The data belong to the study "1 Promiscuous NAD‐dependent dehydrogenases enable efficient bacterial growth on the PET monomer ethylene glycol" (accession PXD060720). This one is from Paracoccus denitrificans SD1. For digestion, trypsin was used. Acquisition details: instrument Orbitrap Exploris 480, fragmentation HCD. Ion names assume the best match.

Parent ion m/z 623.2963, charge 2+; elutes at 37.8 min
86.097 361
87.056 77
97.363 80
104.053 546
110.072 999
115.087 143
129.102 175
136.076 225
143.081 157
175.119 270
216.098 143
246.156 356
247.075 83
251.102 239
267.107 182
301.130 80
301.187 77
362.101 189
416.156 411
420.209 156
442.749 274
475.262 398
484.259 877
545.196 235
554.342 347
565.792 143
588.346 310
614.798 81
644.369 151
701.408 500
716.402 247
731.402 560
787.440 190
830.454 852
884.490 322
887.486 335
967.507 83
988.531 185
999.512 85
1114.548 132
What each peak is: L/I immonium at 86.097 | M immonium at 104.053 | y1 at 175.119 | y2 at 246.156 | b2 at 247.075 | b3 at 362.101 | y9(2+) at 442.749 | y5 at 475.262 | y6 at 588.346 | y7 at 716.402 | y8 at 787.440 | y9 at 884.490 | y10 at 999.512 | y11 at 1114.548
ID: MDDPAQIAASAR (0.99)
Molecular formula: C50H84N16O19S | Calculated mass: 1244.5819 Da | Precursor mass error: -3.1 ppm | Explained intensity: 33%